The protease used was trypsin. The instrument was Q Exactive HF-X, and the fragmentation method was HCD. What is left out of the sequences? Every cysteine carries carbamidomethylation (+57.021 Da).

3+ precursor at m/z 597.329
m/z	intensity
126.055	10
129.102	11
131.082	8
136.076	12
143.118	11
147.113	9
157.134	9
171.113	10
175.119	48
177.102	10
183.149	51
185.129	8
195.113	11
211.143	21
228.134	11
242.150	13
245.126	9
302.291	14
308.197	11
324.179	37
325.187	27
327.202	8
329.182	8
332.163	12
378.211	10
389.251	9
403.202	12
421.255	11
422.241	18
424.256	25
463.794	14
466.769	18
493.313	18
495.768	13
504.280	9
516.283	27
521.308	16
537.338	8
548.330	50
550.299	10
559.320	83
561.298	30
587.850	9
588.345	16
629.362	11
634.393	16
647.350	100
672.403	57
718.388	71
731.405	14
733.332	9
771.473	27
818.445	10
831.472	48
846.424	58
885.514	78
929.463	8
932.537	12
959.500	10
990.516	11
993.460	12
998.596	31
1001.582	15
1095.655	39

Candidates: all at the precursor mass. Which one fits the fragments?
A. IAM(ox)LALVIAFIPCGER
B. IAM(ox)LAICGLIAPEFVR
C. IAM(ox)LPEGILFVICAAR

Select B (IAM(ox)LAICGLIAPEFVR). Ion matches (b and y): 5 for A, 14 for B and 3 for C.

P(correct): 99%
Ions assigned: 647.350 y5 | 718.388 y6 | 846.424 b8 | 831.472 y7 | 175.119 y1 | 324.179 y5++ | 516.283 b5 | 1001.582 y9 | 403.202 AM(ox)LA internal | 332.163 b3 | 629.362 b6 | 421.255 y3 | 550.299 y4 | 959.500 b9 | 157.134 a2 | 185.129 b2